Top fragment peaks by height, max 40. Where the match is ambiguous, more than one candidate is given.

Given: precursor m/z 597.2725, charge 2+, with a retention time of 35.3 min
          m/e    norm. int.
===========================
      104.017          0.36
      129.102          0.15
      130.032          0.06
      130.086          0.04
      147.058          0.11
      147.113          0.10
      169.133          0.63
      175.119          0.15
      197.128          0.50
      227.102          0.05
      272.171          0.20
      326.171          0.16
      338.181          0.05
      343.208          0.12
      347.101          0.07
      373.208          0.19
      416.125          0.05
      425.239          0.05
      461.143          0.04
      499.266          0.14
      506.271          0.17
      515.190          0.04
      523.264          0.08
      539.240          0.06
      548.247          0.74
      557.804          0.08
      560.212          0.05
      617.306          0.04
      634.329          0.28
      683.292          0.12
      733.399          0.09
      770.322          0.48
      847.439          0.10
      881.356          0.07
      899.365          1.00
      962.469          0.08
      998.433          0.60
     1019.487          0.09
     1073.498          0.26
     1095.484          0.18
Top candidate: C(+71.04)GDNVQYAPR
ID confidence: 0.90
Mods: propionamide on C1
Mass error: +0.8 ppm
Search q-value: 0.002
Fragment annotation:
* 147.058 = a1
* 175.119 = y1
* 272.171 = y2
* 343.208 = y3
* 347.101 = b3
* 461.143 = b4
* 506.271 = y4
* 560.212 = b5
* 617.306 = y5-NH3
* 634.329 = y5
* 733.399 = y6
* 847.439 = y7
* 962.469 = y8
* 1019.487 = y9

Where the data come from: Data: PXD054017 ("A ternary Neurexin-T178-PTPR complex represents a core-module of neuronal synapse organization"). Species in the dataset: Mus musculus and Rattus norvegicus. Protease for the digest: trypsin. Fragmentation method: HCD.